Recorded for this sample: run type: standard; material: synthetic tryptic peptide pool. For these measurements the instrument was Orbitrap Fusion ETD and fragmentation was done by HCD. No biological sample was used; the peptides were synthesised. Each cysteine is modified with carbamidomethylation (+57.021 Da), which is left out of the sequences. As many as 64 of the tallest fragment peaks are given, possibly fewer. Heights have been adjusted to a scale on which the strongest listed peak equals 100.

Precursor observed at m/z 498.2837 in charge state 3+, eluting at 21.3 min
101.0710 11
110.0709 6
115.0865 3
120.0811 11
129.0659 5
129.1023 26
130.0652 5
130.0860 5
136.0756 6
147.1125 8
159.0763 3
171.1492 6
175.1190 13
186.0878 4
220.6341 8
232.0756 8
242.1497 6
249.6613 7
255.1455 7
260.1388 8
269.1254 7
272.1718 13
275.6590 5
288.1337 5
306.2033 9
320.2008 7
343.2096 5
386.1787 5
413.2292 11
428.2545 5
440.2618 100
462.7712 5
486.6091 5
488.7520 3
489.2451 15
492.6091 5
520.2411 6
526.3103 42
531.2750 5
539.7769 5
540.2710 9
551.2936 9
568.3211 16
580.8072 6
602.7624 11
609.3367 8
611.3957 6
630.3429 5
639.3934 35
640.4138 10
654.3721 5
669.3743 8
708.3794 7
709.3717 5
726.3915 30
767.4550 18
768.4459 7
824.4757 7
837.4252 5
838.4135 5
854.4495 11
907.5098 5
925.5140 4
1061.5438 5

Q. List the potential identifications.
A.
* GRQALLQGTQPAPR	99%

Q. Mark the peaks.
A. {"imm(Q)": 101.0710, "internal GT": 159.0763, "y1": 175.1190, "internal QG": 186.0878, "y4^2": 220.6341, "internal LQ": 242.1497, "y2-NH3": 255.1455, "y2": 272.1718, "b6^2": 320.2008, "y3": 343.2096, "b4": 413.2292, "y4": 440.2618, "p-NH3^3": 492.6091, "b5": 526.3103, "y5-NH3": 551.2936, "y5": 568.3211, "a6": 611.3957, "b6": 639.3934, "y6": 669.3743, "y7-H2O": 708.3794, "y7-H2O M+1": 709.3717, "y7": 726.3915, "b7": 767.4550, "b7 M+1": 768.4459, "b8": 824.4757, "y8-NH3": 837.4252, "y8": 854.4495, "b9-H2O": 907.5098, "b9": 925.5140}

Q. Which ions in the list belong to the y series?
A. y1, y2, y3, y4, y5, y6, y7 and y8.

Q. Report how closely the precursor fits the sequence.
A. The error is +1.5 ppm, given a calculated m/z of 498.2829.

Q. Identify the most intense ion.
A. The peak at m/z 440.2618 comes from y4, that is, the last 4 residues (PAPR), charge 1+.

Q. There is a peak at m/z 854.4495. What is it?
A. m/z 854.4495 is y8: the last 8 residues (QGTQPAPR), charge 1+.